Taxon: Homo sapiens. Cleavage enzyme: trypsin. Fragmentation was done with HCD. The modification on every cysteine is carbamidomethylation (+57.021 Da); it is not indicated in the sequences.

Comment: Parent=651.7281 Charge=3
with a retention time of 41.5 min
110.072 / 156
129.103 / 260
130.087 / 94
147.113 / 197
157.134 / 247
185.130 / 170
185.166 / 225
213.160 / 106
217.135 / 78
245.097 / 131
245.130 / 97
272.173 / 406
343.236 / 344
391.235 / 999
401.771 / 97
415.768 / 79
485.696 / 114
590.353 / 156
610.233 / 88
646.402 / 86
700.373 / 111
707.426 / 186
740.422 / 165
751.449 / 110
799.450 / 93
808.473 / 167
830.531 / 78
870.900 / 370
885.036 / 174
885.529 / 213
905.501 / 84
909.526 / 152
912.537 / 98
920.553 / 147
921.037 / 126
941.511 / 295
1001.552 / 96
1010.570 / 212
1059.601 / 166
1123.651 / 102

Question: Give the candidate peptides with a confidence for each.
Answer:
1. LAGPLHKIITTTNLHPVK (99%)

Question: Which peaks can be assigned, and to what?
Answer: 110.072 -> imm(H), 129.103 -> y1-H2O, 130.087 -> y1-NH3, 147.113 -> y1, 157.134 -> a2, 185.130 -> b2, 343.236 -> y3, 415.768 -> b8++, 590.353 -> y16+++, 707.426 -> y6, 751.449 -> y13++, 808.473 -> y7, 830.531 -> b8, 885.036 -> y16++, 909.526 -> y8, 920.553 -> y17++, 1010.570 -> y9, 1123.651 -> y10